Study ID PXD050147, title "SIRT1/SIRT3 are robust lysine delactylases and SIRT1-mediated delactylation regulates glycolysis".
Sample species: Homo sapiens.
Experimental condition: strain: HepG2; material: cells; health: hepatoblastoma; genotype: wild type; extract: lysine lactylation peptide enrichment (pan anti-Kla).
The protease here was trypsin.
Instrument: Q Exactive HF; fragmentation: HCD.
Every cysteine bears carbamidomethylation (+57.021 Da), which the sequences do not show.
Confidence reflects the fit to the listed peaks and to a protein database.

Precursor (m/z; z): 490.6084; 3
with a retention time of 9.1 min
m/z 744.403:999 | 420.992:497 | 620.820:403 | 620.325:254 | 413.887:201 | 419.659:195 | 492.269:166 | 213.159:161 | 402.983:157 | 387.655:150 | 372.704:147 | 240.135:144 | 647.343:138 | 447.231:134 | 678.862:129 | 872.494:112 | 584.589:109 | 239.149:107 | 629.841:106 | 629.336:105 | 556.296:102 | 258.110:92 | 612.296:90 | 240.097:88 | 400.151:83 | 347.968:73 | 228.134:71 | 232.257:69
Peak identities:
  447.231 y4
  647.343 y5
  744.403 y6
  372.704 y6^2
  872.494 y7
  629.336 y10^2
  678.862 y11^2
  213.159 b2
  492.269 y8-NH3^2
  556.296 y9-H2O^2
  620.325 y10-H2O^2
  620.820 y10-NH3^2
  228.134 internal VQ
  240.097 internal QE-H2O
  258.110 internal QE
  629.841 y10^2 13C
Putative IDs:
  LVQEQKPK[Lactyl]GSQR, 0.75